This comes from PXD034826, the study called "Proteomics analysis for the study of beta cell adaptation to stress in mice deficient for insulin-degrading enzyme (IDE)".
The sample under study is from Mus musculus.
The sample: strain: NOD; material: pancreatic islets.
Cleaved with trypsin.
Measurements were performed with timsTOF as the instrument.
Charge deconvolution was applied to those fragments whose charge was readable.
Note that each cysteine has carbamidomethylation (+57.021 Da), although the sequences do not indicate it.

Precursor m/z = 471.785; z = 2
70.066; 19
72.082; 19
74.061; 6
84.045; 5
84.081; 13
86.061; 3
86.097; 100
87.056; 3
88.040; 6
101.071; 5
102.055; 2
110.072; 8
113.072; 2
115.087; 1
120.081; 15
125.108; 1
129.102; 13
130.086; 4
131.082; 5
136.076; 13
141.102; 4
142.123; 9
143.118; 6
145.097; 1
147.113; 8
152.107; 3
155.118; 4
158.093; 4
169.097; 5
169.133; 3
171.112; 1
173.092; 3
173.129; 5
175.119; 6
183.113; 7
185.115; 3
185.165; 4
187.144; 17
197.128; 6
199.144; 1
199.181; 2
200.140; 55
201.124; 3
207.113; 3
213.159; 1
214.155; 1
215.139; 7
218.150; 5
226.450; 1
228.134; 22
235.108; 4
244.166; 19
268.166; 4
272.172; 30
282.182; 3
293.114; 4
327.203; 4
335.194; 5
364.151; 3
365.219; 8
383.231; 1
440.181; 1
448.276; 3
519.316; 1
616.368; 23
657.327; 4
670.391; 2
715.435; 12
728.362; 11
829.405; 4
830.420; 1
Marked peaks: 147.113 y1 +K; 335.194 y3 +TS; 448.276 y4 +L; 519.316 y5 +A; 616.368 y6 +P; 715.435 y7 +V; 228.134 b2 +NI; 327.203 b3 +V; 129.102 y1-H2O; 130.086 y1-NH3; 87.056 a1; 200.140 a2; 141.102 internal PA-CO; 169.097 internal PA; 169.133 internal VP-CO; 185.165 internal IV-CO; 187.144 internal LT-CO; 197.128 internal VP; 213.159 internal IV; 215.139 internal LT; 268.166 internal VPA; 282.182 internal PAL; 383.231 internal PALT; 70.066 Imm-P; 72.082 Imm-V; 74.061 Imm-T; 84.081 Imm-K-NH3; 86.097 Imm-L/I
First choice: NIVPALTSK
How sure: 99%
PTMs: none | Chemical formula: C42H75N11O13 | Calculated monoisotopic mass: 941.5546 Da | Intensity explained: 62% | Protein's organism: Mus musculus | Neutral mass: 941.555 Da